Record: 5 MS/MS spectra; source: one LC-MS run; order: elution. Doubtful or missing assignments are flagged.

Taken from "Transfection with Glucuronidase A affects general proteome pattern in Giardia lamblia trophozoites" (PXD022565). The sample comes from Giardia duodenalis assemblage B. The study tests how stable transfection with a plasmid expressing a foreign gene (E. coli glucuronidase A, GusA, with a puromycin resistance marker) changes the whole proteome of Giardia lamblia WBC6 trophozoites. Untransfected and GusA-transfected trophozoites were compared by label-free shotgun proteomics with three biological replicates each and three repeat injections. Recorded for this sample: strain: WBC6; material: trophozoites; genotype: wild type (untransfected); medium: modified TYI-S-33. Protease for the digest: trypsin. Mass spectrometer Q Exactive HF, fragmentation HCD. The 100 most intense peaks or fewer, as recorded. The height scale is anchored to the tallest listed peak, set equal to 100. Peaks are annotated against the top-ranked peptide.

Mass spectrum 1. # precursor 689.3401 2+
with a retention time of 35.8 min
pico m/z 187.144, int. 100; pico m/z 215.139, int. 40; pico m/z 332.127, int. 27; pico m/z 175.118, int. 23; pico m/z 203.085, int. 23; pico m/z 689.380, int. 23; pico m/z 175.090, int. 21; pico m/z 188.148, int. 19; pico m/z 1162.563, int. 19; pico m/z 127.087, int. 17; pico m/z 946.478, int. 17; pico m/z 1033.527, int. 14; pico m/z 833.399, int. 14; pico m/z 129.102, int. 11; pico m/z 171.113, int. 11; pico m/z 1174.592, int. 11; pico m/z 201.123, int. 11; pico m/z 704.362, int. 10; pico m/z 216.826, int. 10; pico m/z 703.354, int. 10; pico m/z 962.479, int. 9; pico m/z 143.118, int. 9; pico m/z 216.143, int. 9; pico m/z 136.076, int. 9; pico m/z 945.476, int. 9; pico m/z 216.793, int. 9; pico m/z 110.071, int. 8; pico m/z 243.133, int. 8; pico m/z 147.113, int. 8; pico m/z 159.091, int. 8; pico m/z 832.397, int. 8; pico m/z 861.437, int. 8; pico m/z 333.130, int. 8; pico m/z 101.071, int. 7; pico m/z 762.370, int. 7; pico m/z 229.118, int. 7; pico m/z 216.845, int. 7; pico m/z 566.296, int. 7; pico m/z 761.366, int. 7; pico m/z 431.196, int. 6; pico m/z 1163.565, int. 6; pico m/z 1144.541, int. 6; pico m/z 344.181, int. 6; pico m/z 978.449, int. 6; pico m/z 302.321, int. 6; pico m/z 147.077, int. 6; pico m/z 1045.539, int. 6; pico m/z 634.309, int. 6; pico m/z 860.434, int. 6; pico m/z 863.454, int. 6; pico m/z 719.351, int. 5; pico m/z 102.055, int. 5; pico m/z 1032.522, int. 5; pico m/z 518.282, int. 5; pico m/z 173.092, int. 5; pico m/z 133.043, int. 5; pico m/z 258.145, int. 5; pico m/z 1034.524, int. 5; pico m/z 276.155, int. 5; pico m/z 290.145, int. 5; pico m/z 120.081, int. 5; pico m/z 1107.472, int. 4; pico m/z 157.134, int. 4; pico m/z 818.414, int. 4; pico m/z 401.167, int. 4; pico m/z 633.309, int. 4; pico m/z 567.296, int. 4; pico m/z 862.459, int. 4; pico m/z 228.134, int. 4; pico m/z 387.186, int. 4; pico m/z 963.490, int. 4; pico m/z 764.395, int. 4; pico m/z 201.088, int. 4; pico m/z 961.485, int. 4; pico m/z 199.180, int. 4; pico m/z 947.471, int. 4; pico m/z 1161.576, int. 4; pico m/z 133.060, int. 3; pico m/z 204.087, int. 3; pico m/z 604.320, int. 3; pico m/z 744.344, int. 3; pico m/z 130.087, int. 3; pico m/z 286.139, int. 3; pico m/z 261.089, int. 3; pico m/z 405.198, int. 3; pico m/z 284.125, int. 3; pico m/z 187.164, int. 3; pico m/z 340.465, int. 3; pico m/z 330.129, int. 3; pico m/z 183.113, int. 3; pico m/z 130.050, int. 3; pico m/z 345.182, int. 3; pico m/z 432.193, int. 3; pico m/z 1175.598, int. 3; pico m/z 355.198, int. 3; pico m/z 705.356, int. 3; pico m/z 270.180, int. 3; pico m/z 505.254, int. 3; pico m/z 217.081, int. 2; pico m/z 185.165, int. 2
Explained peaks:
y1: 175.118
y2: 290.145
y4: 566.296
y5: 703.354
y6: 832.397
y7: 945.476
b2: 203.085
b3: 332.127
b4: 431.196
a2: 175.090
imm(E): 102.055
imm(H): 110.071
imm(Y): 136.076
b2 M+1: 204.087
b3 M+1: 333.130
y4 M+1: 567.296
y5 M+1: 704.362
y6 M+1: 833.399
y7 M+1: 946.478
Proposed sequence: AMEVIEHYIDR as its M+2 isotope
Confidence: 0.99
Could also be: -
Backbone bonds with an ion: 8 of 10 | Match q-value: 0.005 | Residues the ladder does not order: A1-M2, Y8-I9

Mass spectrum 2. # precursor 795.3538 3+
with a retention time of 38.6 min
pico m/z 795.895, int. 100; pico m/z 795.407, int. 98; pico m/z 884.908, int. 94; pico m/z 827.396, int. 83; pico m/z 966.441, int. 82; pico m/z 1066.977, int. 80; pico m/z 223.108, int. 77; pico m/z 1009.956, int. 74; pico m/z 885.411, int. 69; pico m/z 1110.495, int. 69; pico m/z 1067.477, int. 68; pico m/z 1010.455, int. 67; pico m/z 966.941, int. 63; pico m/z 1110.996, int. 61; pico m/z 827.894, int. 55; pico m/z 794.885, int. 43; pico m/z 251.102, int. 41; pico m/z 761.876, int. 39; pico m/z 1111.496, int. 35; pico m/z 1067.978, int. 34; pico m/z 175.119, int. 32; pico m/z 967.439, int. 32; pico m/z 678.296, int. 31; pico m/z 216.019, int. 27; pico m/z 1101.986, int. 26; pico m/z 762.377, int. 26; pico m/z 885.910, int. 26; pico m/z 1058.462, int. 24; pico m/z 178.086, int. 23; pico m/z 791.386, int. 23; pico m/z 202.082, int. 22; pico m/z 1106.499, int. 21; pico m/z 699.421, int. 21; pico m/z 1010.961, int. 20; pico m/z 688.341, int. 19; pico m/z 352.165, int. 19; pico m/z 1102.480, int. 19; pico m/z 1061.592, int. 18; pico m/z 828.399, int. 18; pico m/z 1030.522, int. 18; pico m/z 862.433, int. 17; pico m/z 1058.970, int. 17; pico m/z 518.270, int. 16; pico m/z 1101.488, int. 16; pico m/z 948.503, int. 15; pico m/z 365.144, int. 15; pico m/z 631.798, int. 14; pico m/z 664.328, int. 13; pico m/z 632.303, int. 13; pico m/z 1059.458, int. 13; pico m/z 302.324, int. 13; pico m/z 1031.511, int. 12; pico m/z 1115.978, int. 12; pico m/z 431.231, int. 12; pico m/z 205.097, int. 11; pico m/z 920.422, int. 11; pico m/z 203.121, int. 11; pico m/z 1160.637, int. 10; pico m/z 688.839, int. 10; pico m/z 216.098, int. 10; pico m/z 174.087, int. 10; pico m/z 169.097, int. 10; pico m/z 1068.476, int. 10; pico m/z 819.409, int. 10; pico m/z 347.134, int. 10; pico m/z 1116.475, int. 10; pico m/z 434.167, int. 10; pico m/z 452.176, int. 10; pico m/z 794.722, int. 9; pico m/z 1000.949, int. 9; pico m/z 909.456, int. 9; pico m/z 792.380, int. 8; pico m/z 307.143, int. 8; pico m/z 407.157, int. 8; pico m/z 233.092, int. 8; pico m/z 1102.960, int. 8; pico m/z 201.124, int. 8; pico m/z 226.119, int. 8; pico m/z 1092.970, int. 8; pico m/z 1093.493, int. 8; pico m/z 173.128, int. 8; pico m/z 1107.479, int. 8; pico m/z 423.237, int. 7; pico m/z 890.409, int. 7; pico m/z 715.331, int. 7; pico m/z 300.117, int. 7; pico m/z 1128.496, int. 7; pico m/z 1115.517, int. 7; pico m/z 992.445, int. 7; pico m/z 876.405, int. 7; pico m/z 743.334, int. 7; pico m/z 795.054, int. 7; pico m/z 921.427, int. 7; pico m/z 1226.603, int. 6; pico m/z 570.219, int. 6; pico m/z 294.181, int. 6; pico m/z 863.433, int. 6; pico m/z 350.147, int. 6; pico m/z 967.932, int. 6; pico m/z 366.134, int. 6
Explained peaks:
y1: 175.119
y4: 431.231
y5: 518.270
y6: 678.296
y7: 791.386
y8: 920.422
y10: 1106.499
y11^2: 631.798
y12^2: 688.341
y13^2: 761.876
y14^2: 827.396
y15^2: 884.908
y16^2: 966.441
y17^2: 1009.956
y18^2: 1066.977
y19^2: 1110.495
b2: 251.102
b3: 365.144
b4: 452.176
y17-H2O^2: 1000.949
y18-NH3^2: 1058.462
y19-H2O^2: 1101.488
y19-NH3^2: 1101.986
b2-H2O: 233.092
b3-H2O: 347.134
b4-H2O: 434.167
a2: 223.108
internal SN-CO: 174.087
internal SN: 202.082
internal SGA: 216.098
y11^2 M+1: 632.303
y12^2 M+1: 688.839
y13^2 M+1: 762.377
y14^2 M+1: 827.894
y14^2 M+2: 828.399
y15^2 M+1: 885.411
y15^2 M+2: 885.910
y8 M+1: 921.427
y16^2 M+1: 966.941
y16^2 M+2: 967.439
y16^2 M+3: 967.932
y17^2 M+1: 1010.455
y17^2 M+2: 1010.961
y18-NH3^2 M+1: 1058.970
y18^2 M+1: 1067.477
y18^2 M+2: 1067.978
y18^2 M+3: 1068.476
y19-NH3^2 M+1: 1102.480
y19^2 M+1: 1110.996
y19^2 M+2: 1111.496
Proposed sequence: YSNSYDMFIRGEEIC[+57.0215]SGAQR as its M+1 isotope
Confidence: 0.99
Could also be: -
Backbone bonds with an ion: 16 of 19 | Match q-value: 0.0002 | Residues the ladder does not order: G11-E12, G17-Q19

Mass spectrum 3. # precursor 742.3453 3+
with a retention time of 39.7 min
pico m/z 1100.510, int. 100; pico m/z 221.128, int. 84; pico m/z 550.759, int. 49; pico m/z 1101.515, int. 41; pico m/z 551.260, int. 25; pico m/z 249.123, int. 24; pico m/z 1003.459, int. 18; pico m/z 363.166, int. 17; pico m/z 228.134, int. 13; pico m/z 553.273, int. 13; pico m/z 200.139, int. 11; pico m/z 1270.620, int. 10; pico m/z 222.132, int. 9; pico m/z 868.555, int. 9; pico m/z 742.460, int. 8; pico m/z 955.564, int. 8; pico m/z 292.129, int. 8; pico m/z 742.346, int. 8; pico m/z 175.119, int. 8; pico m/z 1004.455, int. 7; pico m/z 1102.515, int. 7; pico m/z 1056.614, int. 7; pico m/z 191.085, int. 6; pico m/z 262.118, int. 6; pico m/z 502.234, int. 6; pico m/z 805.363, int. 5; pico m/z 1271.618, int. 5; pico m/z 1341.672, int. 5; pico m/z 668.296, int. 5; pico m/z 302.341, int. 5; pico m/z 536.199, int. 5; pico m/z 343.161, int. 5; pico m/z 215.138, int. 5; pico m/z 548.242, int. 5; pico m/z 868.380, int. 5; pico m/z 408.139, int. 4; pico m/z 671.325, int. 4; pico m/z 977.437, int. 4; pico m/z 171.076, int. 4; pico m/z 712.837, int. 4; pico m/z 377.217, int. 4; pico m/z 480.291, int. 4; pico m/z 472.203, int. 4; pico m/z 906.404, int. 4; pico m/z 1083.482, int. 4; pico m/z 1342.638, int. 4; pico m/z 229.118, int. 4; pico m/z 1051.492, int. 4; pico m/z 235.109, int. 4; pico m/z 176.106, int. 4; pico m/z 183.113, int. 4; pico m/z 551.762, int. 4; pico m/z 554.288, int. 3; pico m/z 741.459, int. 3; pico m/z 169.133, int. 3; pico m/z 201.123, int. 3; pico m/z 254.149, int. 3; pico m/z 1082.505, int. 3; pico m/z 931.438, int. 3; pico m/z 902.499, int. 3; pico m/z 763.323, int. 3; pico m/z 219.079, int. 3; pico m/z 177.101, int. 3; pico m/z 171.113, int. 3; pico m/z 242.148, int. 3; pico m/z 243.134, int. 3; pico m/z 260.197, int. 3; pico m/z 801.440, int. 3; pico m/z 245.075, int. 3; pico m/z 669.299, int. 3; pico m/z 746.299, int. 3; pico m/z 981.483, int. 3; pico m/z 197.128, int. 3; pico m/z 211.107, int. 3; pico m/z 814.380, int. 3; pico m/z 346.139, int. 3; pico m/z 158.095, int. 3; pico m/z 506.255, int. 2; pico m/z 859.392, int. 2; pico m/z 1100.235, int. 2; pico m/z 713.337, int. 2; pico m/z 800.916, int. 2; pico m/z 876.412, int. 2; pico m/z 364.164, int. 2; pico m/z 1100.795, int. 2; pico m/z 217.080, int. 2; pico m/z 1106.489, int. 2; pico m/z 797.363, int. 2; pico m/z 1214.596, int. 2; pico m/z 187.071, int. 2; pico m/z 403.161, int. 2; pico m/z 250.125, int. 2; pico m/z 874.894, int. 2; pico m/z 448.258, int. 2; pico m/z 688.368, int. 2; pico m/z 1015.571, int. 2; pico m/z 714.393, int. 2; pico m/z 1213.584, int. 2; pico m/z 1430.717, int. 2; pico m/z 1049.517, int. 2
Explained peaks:
y1: 175.119
y4: 553.273
y5: 668.296
y6: 805.363
y7: 906.404
y8: 1003.459
y8^2: 502.234
y9: 1100.510
y9^2: 550.759
y10: 1213.584
y11: 1270.620
y12: 1341.672
y12^2: 671.325
y15^2: 874.894
y16^2: 931.438
b2: 249.123
b3: 363.166
y1-NH3: 158.095
y9-H2O: 1082.505
y9-NH3: 1083.482
b3-NH3: 346.139
a2: 221.128
internal GL: 171.113
internal NL-CO: 200.139
internal LD-CO: 201.123
internal DE-CO: 217.080
internal NL: 228.134
internal LD: 229.118
internal YA: 235.109
internal AGL: 242.148
internal DE: 245.075
internal FN: 262.118
internal YAG: 292.129
internal NLD: 343.161
internal DEY: 408.139
internal NLDE: 472.203
internal PPTHD: 548.242
a2 M+1: 222.132
b2 M+1: 250.125
y9^2 M+1: 551.260
y9^2 M+2: 551.762
y5 M+1: 669.299
y8 M+1: 1004.455
y9 M+1: 1101.515
y9 M+2: 1102.515
y10 M+1: 1214.596
y11 M+1: 1271.618
Proposed sequence: TFNLDEYAGLPPTHDQSYR as its M+1 isotope
Confidence: 0.95
Could also be: -
Backbone bonds with an ion: 13 of 18 | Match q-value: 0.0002 | Residues the ladder does not order: T1-F2, D5-Y7, Q16-Y18

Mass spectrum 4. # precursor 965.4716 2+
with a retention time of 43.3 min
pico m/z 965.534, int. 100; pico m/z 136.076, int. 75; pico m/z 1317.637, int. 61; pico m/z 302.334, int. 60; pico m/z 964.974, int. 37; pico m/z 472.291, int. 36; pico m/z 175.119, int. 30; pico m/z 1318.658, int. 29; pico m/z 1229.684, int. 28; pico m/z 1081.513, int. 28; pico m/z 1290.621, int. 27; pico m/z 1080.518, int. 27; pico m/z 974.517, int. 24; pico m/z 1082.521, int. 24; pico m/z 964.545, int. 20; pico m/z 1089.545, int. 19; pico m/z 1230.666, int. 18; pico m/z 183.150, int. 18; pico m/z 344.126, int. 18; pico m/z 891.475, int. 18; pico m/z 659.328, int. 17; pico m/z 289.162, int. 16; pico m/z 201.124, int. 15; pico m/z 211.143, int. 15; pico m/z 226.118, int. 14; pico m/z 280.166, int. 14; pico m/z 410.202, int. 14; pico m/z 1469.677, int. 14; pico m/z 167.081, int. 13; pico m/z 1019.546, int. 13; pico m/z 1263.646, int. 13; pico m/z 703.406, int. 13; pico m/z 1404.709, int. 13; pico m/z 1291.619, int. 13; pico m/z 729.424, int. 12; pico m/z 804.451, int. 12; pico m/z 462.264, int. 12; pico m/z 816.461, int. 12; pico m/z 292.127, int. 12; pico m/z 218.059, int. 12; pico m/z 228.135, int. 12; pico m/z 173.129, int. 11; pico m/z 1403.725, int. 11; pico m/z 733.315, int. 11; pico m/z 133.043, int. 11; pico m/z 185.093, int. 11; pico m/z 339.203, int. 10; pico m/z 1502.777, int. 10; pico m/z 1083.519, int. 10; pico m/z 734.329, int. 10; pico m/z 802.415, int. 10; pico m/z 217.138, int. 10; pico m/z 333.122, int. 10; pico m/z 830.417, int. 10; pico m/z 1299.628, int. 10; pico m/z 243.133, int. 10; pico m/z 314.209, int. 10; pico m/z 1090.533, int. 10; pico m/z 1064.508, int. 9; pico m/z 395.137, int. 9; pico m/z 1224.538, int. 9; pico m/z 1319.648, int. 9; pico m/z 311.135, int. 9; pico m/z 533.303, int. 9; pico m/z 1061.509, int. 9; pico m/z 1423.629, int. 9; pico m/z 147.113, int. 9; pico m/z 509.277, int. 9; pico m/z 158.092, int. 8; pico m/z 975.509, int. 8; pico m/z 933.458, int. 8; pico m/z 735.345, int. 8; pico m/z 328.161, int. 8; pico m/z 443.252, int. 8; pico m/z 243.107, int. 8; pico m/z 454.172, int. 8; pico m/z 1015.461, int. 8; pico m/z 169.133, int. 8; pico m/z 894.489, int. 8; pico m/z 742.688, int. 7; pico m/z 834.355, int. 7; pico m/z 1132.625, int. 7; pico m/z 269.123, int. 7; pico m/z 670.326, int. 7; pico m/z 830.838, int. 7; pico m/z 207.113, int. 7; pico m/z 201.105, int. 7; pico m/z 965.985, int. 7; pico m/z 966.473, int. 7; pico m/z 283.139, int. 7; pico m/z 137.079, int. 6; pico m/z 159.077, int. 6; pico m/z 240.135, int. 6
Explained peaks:
y1: 175.119
y2: 289.162
y6: 733.315
y9: 1080.518
b2: 201.124
b3: 314.209
b4: 443.252
b6: 734.329
b9: 1081.513
y1-NH3: 158.092
a2: 173.129
imm(C(cam)): 133.043
b9 M+1: 1082.521
b9 M+2: 1083.519
Proposed sequence: SLLEMC[+57.0215]LPHLTNNDNR as its M+3 isotope
Confidence: 0.70
Could also be: -

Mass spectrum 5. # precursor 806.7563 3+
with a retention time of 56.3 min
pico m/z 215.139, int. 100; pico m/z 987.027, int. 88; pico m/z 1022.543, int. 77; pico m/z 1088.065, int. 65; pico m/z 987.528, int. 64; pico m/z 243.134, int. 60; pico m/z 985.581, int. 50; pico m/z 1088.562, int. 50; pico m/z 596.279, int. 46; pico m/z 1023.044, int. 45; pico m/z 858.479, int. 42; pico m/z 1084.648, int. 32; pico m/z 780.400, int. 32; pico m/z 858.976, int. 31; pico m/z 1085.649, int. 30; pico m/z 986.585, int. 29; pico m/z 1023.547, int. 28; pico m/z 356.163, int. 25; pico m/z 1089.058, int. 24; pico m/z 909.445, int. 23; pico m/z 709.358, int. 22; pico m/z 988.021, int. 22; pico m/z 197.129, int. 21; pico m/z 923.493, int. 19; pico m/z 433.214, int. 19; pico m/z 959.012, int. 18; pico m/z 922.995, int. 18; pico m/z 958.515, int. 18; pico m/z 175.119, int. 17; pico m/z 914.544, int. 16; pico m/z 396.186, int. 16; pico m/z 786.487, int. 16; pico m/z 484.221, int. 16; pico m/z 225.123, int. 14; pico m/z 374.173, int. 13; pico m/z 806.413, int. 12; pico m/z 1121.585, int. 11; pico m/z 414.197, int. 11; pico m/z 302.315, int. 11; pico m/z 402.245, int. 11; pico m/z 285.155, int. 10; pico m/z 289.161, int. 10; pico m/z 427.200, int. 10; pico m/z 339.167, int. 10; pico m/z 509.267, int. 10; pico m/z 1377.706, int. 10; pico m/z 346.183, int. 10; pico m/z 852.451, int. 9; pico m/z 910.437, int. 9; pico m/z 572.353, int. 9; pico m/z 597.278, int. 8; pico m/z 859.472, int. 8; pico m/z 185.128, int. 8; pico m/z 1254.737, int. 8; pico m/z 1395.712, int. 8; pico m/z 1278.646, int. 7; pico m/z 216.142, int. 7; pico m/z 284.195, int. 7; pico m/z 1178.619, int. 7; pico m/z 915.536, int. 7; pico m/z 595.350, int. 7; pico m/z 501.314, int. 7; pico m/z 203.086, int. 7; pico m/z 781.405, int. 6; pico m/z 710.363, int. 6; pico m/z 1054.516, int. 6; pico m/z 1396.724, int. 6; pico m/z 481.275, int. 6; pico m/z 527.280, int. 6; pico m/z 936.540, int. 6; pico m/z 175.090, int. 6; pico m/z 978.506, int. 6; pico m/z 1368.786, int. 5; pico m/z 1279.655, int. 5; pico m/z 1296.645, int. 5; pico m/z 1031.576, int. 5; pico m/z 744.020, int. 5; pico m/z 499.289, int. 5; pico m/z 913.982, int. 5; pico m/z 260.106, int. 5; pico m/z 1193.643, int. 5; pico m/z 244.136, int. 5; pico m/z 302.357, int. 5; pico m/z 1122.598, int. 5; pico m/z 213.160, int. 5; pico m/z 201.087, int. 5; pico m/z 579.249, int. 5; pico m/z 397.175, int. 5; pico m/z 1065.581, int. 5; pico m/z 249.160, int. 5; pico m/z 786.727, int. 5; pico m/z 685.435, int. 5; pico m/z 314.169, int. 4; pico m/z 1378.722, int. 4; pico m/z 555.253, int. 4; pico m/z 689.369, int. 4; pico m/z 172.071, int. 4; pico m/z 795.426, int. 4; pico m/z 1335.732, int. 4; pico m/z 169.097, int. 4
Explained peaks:
y1: 175.119
y2: 289.161
y3: 346.183
y4: 433.214
y5: 596.279
y6: 709.358
y7: 780.400
y8: 909.445
y10: 1121.585
y15^2: 858.479
y16^2: 922.995
y17^2: 958.515
y18^2: 987.027
y20^2: 1088.065
b2: 243.134
b3: 374.173
b12: 1296.645
b13: 1395.712
y5-NH3: 579.249
y16-H2O^2: 913.982
y18-NH3^2: 978.506
b2-H2O: 225.123
b3-H2O: 356.163
b4-H2O: 427.200
b5-H2O: 484.221
b6-H2O: 555.253
b12-H2O: 1278.646
b13-H2O: 1377.706
b13-H2O^2: 689.369
a2: 215.139
internal GN: 172.071
internal MA-CO: 175.090
internal AL: 185.128
internal AE: 201.087
internal MA: 203.086
internal VI: 213.160
internal MAG: 260.106
internal IEA: 314.169
a2 M+1: 216.142
b2 M+1: 244.136
y5 M+1: 597.278
y6 M+1: 710.363
y7 M+1: 781.405
y15^2 M+1: 858.976
y15^2 M+2: 859.472
y16^2 M+1: 923.493
y17^2 M+1: 959.012
y18^2 M+1: 987.528
y20^2 M+1: 1088.562
y20^2 M+2: 1089.058
y10 M+1: 1122.598
b12-H2O M+1: 1279.655
b13 M+1: 1396.724
Proposed sequence: EIMAGAEPLRLDVIEALYSGNR as its M+1 isotope
Confidence: 0.99
Could also be: -
Backbone bonds with an ion: 16 of 21 | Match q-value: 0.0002 | Protein: Pyruvate dehydrogenase (Ferredoxin/flavodoxin-dependent) (QR46_1014, A0A132NY12) | Position in protein: 332-353 | Residues the ladder does not order: E1-I2, P8-D12